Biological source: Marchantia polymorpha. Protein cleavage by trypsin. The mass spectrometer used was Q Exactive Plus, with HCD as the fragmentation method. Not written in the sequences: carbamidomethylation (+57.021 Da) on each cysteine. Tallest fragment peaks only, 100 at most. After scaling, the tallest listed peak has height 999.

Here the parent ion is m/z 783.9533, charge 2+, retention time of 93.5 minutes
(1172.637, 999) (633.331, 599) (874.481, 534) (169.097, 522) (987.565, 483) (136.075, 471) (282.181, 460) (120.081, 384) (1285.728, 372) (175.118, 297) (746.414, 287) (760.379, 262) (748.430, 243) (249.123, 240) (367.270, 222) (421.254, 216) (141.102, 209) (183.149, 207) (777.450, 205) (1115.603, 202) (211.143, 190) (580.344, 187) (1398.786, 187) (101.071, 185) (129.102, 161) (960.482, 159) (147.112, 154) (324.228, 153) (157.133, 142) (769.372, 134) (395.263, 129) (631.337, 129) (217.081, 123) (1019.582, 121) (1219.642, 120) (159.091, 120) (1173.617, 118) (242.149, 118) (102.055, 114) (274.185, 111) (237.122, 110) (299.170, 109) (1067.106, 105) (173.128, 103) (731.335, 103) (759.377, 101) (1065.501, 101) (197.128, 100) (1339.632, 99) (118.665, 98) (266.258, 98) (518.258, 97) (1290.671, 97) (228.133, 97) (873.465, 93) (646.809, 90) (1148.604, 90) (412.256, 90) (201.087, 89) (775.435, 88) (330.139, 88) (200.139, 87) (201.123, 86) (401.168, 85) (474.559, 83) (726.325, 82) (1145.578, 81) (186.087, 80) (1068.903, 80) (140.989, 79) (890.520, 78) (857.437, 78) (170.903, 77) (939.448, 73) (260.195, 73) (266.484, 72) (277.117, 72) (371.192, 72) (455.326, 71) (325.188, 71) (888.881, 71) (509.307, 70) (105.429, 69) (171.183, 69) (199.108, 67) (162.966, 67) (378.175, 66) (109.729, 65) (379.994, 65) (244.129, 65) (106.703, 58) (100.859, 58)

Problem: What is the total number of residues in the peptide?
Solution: A total of 14 residues.

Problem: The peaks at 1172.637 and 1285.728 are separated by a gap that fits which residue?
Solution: For a gap of 113.091, the match is leucine or isoleucine (L/I), with residue mass 113.084.

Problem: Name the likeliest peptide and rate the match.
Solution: APLLGQIQLPDFVR (secure, 99%)

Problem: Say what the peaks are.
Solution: {"immonium Q": 101.071, "immonium F": 120.081, "a2": 141.102, "b2": 169.097, "y1": 175.118, "int. PL-CO": 183.149, "int. GQ": 186.087, "int. PL": 211.143, "int. QI": 242.149, "y2": 274.185, "b3": 282.181, "int. LGQ": 299.170, "int. PLL": 324.228, "a4": 367.270, "b4": 395.263, "int. LLGQ": 412.256, "y3": 421.254, "int. PLLGQ": 509.307, "b6": 580.344, "y5": 633.331, "y6": 746.414, "y13++": 748.430, "precursor-NH3++": 775.435, "y7-NH3": 857.437, "y7": 874.481, "y8": 987.565, "y9": 1115.603, "y10": 1172.637, "y11": 1285.728, "y12": 1398.786}

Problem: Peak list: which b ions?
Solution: b2, b3, b4 and b6.

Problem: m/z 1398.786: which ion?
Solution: mz=1398.786; ion=y12; description=the last 12 residues (LLGQIQLPDFVR), charge 1+

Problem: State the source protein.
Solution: Branchpoint-bridging protein (AXG93_3873s1390, A0A176VJT5), residues 240 to 253; number of other genes with the same peptide: 1.